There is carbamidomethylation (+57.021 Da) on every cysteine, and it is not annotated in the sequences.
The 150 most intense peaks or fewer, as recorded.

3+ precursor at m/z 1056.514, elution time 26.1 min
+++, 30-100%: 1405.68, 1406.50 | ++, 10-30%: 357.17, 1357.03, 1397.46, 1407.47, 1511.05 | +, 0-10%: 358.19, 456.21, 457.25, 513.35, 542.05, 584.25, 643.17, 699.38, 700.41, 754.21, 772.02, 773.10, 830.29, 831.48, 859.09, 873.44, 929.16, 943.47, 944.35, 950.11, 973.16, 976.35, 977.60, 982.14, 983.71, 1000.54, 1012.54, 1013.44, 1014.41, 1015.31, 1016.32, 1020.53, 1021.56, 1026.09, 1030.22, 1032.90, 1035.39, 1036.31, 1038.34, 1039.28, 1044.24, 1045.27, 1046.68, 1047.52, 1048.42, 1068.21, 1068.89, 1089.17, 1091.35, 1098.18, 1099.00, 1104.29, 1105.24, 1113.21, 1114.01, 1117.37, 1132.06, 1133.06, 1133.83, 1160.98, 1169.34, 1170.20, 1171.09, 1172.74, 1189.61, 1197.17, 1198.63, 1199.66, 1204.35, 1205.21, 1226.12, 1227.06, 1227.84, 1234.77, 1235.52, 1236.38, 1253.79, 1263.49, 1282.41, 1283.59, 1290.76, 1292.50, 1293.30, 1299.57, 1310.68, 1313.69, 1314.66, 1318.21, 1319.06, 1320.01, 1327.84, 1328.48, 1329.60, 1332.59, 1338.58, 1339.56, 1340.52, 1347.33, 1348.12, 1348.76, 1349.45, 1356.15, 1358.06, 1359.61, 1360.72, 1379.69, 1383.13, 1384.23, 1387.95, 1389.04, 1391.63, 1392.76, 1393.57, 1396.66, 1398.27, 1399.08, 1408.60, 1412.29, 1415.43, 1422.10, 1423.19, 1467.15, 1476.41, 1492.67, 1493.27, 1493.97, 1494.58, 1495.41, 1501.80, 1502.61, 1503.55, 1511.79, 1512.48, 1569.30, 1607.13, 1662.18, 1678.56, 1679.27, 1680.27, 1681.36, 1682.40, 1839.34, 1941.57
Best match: LVSEITESNGSSSMASVCGGSLALMDAGVPIK 45%; or LVSEITESNGSSSMASVCGGSLALMDAGVPLK 45%
These differ only by I and L, which have the same mass.
Labelled peaks for the first candidate: 357.17 (y3), 358.19 (y3+i), 456.21 (y4), 457.25 (y4+i), 699.38 (y7), 700.41 (y7+i), 943.47 (y9), 944.35 (y9+i), 1113.21 (b23^2), 1169.34 (b24^2), 1198.63 (y25^2), 1357.03 (b28^2), 1397.46 (b29-H2O^2 or b29-NH3^2), 1406.50 (b29^2), 1511.05 (b31^2)

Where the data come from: enzyme=trypsin. The measurements were made on LTQ Orbitrap. Expect fragment mass errors of up to 0.5 m/z.